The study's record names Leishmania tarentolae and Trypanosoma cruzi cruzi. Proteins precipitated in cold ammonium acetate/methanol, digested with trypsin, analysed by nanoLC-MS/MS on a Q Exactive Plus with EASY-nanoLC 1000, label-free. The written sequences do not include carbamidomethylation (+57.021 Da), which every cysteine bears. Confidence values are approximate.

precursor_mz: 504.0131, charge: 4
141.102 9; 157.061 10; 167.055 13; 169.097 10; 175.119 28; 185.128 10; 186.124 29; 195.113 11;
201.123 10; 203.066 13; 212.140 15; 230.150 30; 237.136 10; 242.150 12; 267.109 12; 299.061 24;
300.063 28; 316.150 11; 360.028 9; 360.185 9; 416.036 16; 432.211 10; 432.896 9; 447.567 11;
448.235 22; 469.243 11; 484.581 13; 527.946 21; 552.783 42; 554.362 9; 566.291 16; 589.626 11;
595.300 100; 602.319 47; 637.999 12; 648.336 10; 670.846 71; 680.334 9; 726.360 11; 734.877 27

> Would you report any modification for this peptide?
None.

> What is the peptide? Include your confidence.
TKSDIQHVKQERDCIR
Probability correct: 0.99

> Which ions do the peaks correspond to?
| m/z | ion |
|---|---|
| 175.119 | y1+ |
| 203.066 | internal SD |
| 212.140 | b2-H2O+ |
| 230.150 | b2+ |
| 237.136 | internal HV |
| 242.150 | internal IQ |
| 316.150 | internal SDI |
| 360.185 | y5++ |
| 432.211 | b4+ |
| 447.567 | y10+++ |
| 448.235 | y3+ |
| 527.946 | y12+++ |
| 552.783 | y8++ |
| 566.291 | y13+++ |
| 595.300 | y14+++ |
| 602.319 | y9++ |
| 637.999 | y15+++ |
| 670.846 | y10++ |
| 726.360 | y11-NH3++ |
| 734.877 | y11++ |

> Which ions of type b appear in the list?
b2 and b4.

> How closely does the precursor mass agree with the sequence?
Referenced to the computed m/z of 504.0128, the error is +0.6 ppm.

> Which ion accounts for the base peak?
Ion y14+++ is the peak at m/z 595.300: the last 14 residues (SDIQHVKQERDCIR), charge 3+.